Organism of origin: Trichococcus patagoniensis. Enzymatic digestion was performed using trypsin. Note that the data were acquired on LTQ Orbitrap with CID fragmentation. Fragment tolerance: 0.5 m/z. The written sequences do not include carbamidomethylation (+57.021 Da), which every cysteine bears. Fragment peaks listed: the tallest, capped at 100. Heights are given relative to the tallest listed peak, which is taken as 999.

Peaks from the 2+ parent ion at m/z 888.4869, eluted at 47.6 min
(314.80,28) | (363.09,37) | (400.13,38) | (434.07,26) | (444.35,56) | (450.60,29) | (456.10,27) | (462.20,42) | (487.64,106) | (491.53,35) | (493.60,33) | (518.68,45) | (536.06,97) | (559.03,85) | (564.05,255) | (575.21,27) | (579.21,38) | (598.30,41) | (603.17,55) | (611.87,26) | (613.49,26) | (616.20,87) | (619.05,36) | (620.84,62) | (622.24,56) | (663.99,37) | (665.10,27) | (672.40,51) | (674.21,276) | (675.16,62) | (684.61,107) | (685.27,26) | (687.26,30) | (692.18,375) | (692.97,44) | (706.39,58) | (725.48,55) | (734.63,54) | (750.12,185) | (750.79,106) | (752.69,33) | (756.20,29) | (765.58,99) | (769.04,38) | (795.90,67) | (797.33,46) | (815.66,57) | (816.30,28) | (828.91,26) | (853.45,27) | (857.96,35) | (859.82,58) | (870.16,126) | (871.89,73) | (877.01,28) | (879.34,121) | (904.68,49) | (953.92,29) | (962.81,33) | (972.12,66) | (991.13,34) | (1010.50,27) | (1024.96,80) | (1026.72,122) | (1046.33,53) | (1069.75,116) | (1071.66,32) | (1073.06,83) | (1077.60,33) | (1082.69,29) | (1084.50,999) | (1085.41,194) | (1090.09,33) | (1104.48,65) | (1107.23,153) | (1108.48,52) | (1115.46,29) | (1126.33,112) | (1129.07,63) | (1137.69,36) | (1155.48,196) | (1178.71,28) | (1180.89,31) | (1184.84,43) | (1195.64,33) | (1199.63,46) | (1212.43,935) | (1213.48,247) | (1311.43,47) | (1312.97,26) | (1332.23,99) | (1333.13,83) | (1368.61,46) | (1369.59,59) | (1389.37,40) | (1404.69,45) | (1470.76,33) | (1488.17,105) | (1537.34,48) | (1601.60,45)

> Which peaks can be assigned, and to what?
m/z 559.03: y5
m/z 1084.50: y10
m/z 1155.48: y11
m/z 1212.43: y12
m/z 1311.43: y13
m/z 1368.61: y14
m/z 684.61: y14^2+
m/z 750.12: y15^2+
m/z 564.05: b5
m/z 692.18: b7
m/z 1104.48: b11
m/z 1389.37: b14
m/z 1601.60: b16
m/z 603.17: b6-H2O
m/z 674.21: b7-H2O
m/z 536.06: a5
m/z 879.34: precursor-H2O^2+
m/z 675.16: b7-H2O 13C
m/z 1085.41: y10 13C
m/z 1213.48: y12 13C

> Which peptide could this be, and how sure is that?
YLMGVGAPDSLIDGVIR [90%]

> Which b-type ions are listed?
b5, b7, b11, b14 and b16.

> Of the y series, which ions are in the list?
y5, y10, y11, y12, y13, y14 and y15.

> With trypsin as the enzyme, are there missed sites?
None.